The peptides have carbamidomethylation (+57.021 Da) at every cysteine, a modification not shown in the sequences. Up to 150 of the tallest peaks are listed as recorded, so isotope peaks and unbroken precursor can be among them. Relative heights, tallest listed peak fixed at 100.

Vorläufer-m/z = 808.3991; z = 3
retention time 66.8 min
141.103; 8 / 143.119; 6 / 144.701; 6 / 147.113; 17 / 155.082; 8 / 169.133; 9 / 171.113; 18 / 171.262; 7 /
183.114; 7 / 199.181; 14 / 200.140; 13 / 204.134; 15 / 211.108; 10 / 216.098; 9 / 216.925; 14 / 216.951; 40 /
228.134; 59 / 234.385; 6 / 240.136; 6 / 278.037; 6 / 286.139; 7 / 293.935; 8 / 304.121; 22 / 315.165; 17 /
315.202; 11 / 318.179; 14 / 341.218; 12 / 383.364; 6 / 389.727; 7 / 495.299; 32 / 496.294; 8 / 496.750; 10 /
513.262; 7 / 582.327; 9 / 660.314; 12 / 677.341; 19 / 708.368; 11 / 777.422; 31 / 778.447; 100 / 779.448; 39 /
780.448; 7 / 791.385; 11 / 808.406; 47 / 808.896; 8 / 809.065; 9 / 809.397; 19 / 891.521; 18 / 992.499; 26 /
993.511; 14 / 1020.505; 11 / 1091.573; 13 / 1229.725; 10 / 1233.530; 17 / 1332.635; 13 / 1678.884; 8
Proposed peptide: FREMIPFAVVGSDHEYQVNGK
Match probability: 90%
Mass error: +0.6 ppm; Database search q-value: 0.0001; From protein: Septin 9 (SEPTIN9, A0A3Q1MB56); Position in protein: 490-510; Observed mass: 2422.175 Da
Peak identities:
b8: 992.499
b5: 677.341
y1: 147.113
y11: 1233.530
y2: 204.134
y3: 318.179
b8+i: 993.511
b9: 1091.573
y12: 1332.635
b5-NH3: 660.314
y6: 708.368
b8(2+): 496.750
Probable second peptide in the scan: NLSPTPAGSSQGPPLQIPVSPGPPK, 3+, precursor 808.44. Ions: b2 228.134, b3 315.165, y3 341.218, y6 582.327, y8 778.447, y12 1229.725

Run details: The sample derives from Bos taurus. Conditions of this sample: material: anterior pituitary; time: 21 weeks of age. The peptides result from digestion with trypsin. The instrument was Q Exactive HF, and the fragmentation method was HCD.